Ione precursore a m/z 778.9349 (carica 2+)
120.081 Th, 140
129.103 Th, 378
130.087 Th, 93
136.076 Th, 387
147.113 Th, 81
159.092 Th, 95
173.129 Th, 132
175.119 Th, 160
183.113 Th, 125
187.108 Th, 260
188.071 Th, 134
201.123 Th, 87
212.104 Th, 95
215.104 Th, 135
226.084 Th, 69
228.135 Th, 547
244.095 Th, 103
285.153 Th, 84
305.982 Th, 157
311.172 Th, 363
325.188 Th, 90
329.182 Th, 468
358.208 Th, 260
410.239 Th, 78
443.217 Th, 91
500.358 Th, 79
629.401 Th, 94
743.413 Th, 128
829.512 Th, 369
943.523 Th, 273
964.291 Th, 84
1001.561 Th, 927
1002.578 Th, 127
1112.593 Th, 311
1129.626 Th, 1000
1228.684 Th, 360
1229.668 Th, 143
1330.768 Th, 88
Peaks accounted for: 173.129 -> internal TV-28 | 175.119 -> y1 | 183.113 -> internal TV-18 | 201.123 -> internal TV | 228.135 -> b2 | 311.172 -> b3-18 | 329.182 -> b3 | 410.239 -> b4-18 | 500.358 -> y4 | 629.401 -> y5 | 829.512 -> y7 | 1001.561 -> y9 | 1112.593 -> y10-17 | 1129.626 -> y10 | 1228.684 -> y11
Candidate: INTVQGDSIEVLLR
Confidence: confident
Chemical formula: C67H117N19O23
Monoisotopic mass: 1555.8570 Da
Error: -1.1 ppm
Bond coverage: 8 of 13
Protein: Uncharacterized protein (CD630_16940, Q186Q1)
Location: 3-16
Protein's organism: Clostridioides difficile
Precursor neutral mass: 1555.855 Da
Specificity: one end was not made by the enzyme
Order taken from the database: I1-N2, G6-D7, S8-I9, V11-L13

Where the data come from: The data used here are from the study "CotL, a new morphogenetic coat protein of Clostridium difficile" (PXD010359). organism=Clostridioides difficile 630. The sample: strain: 630; material: spores; extract: total spore proteins, urea 8 M. Proteins were subjected to digestion with trypsin. Instrument: Q Exactive HF (fragmentation by HCD).